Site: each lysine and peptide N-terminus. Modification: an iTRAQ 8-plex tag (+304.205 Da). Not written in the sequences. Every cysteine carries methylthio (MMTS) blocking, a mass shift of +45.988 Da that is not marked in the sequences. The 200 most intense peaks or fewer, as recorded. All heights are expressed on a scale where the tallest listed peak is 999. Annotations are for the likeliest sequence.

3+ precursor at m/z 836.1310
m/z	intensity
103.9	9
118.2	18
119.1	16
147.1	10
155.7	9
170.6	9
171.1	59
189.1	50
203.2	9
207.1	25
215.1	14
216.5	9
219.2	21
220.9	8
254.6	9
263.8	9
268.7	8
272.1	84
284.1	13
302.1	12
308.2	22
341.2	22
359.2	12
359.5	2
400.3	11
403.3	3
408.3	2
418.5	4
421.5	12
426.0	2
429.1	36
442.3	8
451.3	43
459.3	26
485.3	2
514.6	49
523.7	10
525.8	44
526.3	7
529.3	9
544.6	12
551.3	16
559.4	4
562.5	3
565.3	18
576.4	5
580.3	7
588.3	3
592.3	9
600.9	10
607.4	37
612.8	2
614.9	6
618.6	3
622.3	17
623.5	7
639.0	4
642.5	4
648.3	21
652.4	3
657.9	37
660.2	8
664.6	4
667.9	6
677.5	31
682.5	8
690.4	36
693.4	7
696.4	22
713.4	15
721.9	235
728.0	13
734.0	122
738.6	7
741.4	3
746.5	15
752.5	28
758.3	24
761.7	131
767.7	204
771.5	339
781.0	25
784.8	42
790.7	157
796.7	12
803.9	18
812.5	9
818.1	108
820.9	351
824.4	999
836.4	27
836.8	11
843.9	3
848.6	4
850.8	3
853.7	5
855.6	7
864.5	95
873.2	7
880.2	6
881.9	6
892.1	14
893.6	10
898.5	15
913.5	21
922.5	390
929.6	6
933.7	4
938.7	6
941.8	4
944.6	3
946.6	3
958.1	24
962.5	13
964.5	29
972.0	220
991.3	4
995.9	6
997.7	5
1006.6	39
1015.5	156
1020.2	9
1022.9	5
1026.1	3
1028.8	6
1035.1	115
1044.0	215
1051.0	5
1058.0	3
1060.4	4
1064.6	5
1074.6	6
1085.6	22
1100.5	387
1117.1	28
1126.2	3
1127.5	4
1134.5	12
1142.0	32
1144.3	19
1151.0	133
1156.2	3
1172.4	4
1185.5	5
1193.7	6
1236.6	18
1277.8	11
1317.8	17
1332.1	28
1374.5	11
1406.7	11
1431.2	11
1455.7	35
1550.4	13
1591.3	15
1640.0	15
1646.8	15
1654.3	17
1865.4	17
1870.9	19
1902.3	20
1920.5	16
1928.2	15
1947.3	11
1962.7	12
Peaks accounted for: 207.1: y2; 308.2: y3; 525.8: b4(2+); 607.4: b5(2+); 657.9: b6(2+); 721.9: b7(2+); 771.5: b8(2+); 820.9: b9(2+); 864.5: b10(2+); 922.5: b11(2+); 972.0: b12(2+); 1015.5: b13(2+); 1044.0: b14(2+); 1100.5: b15(2+); 1151.0: b16(2+); 189.1: y2-18; 1035.1: b14-17(2+) or b14-18(2+)
Call: LKAEYTQVVSDVSGLTST (0.99)
Molecular formula: C96[13C]14H184N26[15N]2O37; Calculated mass: 2505.3788 Da; Precursor mass error: -3.0 ppm; Share of listed intensity explained: 44%; Measured neutral mass: 2505.371 Da; Order not shown by the fragments: L1-E4, S17-T18

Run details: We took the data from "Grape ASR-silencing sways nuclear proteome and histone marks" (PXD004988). Organism of origin: Vitis vinifera. Recorded for this sample: strain: 41B embryogenic cell line; material: nuclei of embryogenic suspension cells; medium: half-strength MS medium with glycerol, maltose and naphthoxyacetic acid; extract: NaCl fraction (nucleosolic proteins); itraq mix: wild type (4 channels) and VvMSA-RNAi (4 channels). Digestion enzyme: trypsin. For these measurements the instrument was LTQ Orbitrap Velos. The fragment scans are low resolution (about ±0.5 m/z).